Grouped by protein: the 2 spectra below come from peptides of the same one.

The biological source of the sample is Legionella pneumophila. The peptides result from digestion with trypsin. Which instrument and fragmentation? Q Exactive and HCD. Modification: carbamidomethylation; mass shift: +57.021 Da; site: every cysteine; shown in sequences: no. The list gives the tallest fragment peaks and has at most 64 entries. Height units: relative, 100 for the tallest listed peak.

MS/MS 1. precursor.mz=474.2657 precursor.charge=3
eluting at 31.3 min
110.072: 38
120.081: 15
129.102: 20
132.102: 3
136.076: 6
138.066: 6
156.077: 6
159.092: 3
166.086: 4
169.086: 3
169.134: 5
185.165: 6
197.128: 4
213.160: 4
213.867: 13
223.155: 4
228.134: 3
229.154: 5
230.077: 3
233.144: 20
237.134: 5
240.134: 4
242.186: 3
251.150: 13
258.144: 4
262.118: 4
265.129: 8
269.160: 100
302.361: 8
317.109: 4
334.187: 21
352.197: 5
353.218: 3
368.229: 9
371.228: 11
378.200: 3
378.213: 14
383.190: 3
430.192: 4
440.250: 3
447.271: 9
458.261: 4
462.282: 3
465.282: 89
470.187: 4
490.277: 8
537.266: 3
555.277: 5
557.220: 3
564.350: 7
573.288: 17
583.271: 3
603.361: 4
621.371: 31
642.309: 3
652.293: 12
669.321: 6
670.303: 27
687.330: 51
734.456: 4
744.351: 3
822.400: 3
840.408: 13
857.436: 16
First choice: KEISDNLGVPVHL [0.99]
Annotation:
110.072: 38 [imm(H)]
120.081: 15 [?]
129.102: 20 [?]
132.102: 3 [y1]
136.076: 6 [?]
138.066: 6 [?]
156.077: 6 [?]
159.092: 3 [?]
166.086: 4 [?]
169.086: 3 [?]
169.134: 5 [int VP-CO]
185.165: 6 [?]
197.128: 4 [int VP]
213.160: 4 [?]
213.867: 13 [?]
223.155: 4 [?]
228.134: 3 [int NL]
229.154: 5 [?]
230.077: 3 [int DN]
233.144: 20 [y4^2]
237.134: 5 [int VH]
240.134: 4 [b2-H2O]
242.186: 3 [?]
251.150: 13 [y2-H2O]
258.144: 4 [b2]
262.118: 4 [?]
265.129: 8 [?]
269.160: 100 [y2]
302.361: 8 [?]
317.109: 4 [int SDN]
334.187: 21 [int PVH]
352.197: 5 [?]
353.218: 3 [b3-H2O]
368.229: 9 [y3]
371.228: 11 [b3]
378.200: 3 [?]
378.213: 14 [?]
383.190: 3 [?]
430.192: 4 [int ISDN]
440.250: 3 [b4-H2O]
447.271: 9 [y4-H2O]
458.261: 4 [b4]
462.282: 3 [?]
465.282: 89 [y4]
470.187: 4 [?]
490.277: 8 [?]
537.266: 3 [?]
555.277: 5 [b5-H2O]
557.220: 3 [?]
564.350: 7 [y5]
573.288: 17 [b5]
583.271: 3 [?]
603.361: 4 [?]
621.371: 31 [y6]
642.309: 3 [?]
652.293: 12 [?]
669.321: 6 [b6-H2O]
670.303: 27 [b6-NH3]
687.330: 51 [b6]
734.456: 4 [y7]
744.351: 3 [?]
822.400: 3 [?]
840.408: 13 [b8-NH3]
857.436: 16 [b8]

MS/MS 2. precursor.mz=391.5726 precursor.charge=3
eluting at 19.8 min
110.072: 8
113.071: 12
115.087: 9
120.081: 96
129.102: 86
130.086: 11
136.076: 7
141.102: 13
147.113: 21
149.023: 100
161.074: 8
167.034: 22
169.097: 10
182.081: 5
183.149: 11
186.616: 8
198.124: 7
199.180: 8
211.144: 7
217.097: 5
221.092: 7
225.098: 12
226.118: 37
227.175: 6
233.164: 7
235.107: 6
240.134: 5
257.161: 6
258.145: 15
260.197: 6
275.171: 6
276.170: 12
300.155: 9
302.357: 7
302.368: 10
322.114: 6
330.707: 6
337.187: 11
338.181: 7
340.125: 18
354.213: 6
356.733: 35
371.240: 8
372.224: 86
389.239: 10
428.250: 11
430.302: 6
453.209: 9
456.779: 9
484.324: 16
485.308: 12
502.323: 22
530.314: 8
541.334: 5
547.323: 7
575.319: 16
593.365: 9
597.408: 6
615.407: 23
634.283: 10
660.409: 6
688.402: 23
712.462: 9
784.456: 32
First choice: IFKGEILPQK [0.99]
Annotation:
110.072: 8 [?]
113.071: 12 [?]
115.087: 9 [?]
120.081: 96 [imm(F)]
129.102: 86 [y1-H2O]
130.086: 11 [y1-NH3]
136.076: 7 [?]
141.102: 13 [?]
147.113: 21 [y1]
149.023: 100 [?]
161.074: 8 [?]
167.034: 22 [?]
169.097: 10 [?]
182.081: 5 [?]
183.149: 11 [?]
186.616: 8 [y3^2]
198.124: 7 [?]
199.180: 8 [?]
211.144: 7 [?]
217.097: 5 [?]
221.092: 7 [?]
225.098: 12 [?]
226.118: 37 [?]
227.175: 6 [?]
233.164: 7 [a2]
235.107: 6 [?]
240.134: 5 [?]
257.161: 6 [y2-H2O]
258.145: 15 [y2-NH3]
260.197: 6 [?]
275.171: 6 [y2]
276.170: 12 [?]
300.155: 9 [int GEI]
302.357: 7 [?]
302.368: 10 [?]
322.114: 6 [?]
330.707: 6 [?]
337.187: 11 [?]
338.181: 7 [?]
340.125: 18 [?]
354.213: 6 [y3-H2O]
356.733: 35 [?]
371.240: 8 [b3-H2O]
372.224: 86 [y3]
389.239: 10 [?]
428.250: 11 [int KGEI]
430.302: 6 [?]
453.209: 9 [?]
456.779: 9 [y8^2]
484.324: 16 [?]
485.308: 12 [y4]
502.323: 22 [?]
530.314: 8 [y9^2]
541.334: 5 [?]
547.323: 7 [a5]
575.319: 16 [b5]
593.365: 9 [?]
597.408: 6 [?]
615.407: 23 [?]
634.283: 10 [?]
660.409: 6 [a6]
688.402: 23 [b6]
712.462: 9 [?]
784.456: 32 [y7]

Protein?
Small ribosomal subunit protein uS3 (rpsC, Q5ZYN7).

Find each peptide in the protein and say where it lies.
KEISDNLGVPVHL (88-100), IFKGEILPQK (201-210).

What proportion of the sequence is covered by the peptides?
11% of the sequence (23 out of 218 residues).